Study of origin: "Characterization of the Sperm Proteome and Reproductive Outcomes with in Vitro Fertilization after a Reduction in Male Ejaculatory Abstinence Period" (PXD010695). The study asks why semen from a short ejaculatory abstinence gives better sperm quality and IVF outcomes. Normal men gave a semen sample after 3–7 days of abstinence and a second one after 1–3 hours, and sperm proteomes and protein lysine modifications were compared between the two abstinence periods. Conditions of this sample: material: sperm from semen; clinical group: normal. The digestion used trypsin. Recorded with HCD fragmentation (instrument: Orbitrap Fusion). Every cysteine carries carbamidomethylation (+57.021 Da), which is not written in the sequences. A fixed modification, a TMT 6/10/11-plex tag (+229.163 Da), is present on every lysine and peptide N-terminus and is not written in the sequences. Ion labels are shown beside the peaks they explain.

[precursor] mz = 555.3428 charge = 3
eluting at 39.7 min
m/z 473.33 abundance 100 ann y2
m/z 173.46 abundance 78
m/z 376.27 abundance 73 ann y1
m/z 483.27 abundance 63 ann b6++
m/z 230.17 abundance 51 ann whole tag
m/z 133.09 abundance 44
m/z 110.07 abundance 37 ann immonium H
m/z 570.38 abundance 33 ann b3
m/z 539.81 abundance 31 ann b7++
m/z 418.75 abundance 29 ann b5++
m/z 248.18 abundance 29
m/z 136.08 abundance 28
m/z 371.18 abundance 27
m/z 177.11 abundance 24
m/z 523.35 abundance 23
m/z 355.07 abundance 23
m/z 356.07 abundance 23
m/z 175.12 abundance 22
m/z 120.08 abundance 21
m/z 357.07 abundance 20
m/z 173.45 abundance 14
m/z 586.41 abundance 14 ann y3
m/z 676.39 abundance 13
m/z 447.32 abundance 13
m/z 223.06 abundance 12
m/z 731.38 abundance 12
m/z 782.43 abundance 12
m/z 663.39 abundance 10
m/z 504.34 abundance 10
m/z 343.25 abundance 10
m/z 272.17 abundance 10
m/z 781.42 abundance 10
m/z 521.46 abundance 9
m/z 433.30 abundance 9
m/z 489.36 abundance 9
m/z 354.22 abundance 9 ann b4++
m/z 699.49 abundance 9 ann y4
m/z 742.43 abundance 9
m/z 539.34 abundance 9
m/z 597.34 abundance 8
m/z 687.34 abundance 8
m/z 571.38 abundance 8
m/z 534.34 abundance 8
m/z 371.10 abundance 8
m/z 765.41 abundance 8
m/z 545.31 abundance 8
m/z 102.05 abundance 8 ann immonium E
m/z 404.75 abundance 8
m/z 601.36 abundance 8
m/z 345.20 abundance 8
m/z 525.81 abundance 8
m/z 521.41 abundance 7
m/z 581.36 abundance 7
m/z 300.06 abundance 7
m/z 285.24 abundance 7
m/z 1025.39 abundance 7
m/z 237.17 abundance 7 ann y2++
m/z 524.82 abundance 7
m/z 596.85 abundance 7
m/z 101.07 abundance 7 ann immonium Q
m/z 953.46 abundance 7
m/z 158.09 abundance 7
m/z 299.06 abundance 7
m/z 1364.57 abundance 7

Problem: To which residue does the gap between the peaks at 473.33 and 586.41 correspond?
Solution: Difference 113.08, in line with leucine or isoleucine (L/I) (residue mass 113.08).

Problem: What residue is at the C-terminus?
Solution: K = lysine.

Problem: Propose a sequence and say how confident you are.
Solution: VLQHEELLPK
Reliability: 98%

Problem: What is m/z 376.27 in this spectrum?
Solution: The ion at m/z 376.27 is y1, corresponding to the last residue (K), charge 1+.

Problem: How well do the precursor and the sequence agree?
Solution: The calculated m/z comes out at 555.3431, for an error of -0.5 ppm.

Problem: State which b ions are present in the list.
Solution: b3, b4, b5, b6 and b7.